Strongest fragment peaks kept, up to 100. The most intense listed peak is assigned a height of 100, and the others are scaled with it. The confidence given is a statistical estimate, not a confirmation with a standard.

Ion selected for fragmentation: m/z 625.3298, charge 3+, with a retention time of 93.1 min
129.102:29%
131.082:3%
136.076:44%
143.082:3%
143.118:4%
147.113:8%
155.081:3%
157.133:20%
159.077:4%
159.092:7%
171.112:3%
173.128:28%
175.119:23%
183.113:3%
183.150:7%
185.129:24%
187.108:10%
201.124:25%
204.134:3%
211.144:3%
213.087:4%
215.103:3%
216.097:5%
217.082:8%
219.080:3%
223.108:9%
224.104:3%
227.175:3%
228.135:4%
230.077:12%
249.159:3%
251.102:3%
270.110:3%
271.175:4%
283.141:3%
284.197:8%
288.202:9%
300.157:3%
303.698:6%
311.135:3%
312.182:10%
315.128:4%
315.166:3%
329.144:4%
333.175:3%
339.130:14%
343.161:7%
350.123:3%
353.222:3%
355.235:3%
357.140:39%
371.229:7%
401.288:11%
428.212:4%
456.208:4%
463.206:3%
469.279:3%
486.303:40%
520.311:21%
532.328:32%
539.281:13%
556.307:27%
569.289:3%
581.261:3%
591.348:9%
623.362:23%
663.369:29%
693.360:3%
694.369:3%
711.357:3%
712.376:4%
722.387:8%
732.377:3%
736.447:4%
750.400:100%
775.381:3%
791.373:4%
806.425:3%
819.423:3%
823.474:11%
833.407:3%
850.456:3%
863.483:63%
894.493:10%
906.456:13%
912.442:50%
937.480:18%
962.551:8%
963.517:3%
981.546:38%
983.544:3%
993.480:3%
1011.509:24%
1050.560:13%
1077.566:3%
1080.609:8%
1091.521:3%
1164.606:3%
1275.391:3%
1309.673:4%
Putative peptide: KIEGQPGSDVLSMMLLR [very likely]
Elemental formula: C80H140N22O25S2
Calculated monoisotopic mass: 1872.9801 Da
Precursor error: -6.7 ppm
Share of listed intensity explained: 43%
Backbone bonds with an ion: 11 of 16
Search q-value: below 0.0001
Neutral mass: 1872.968 Da
Order not shown by the fragments: K1-E3, G4-Q5, P6-G7, S8-D9
Interpreted peaks:
175.119,y(1)
271.175,y(2)-NH3
283.141,internal-GQP
288.202,y(2)
300.157,internal-IEG
315.128,internal-EGQ
350.123,internal-SMM
353.222,b(3)-H2O
357.140,internal-PGSD
371.229,b(3)
401.288,y(3)
428.212,internal-IEGQ
456.208,internal-PGSDV
463.206,internal-LSMM
532.328,y(4)
539.281,b(5)-NH3
556.307,b(5)
569.289,internal-PGSDVL
663.369,y(5)
693.360,b(7)-NH3
750.400,y(6)
863.483,y(7)
912.442,b(9)
962.551,y(8)
1011.509,b(10)
1164.606,y(10)

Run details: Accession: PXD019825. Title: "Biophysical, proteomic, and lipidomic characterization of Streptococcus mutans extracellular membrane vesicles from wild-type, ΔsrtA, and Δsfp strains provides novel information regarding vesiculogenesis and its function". The sample derives from Streptococcus mutans serotype C. Sample details: material: cytoplasmic membrane; medium: Terleckyj defined medium; genotype: srtA deletion. Enzyme: trypsin. Recorded on Q Exactive HF.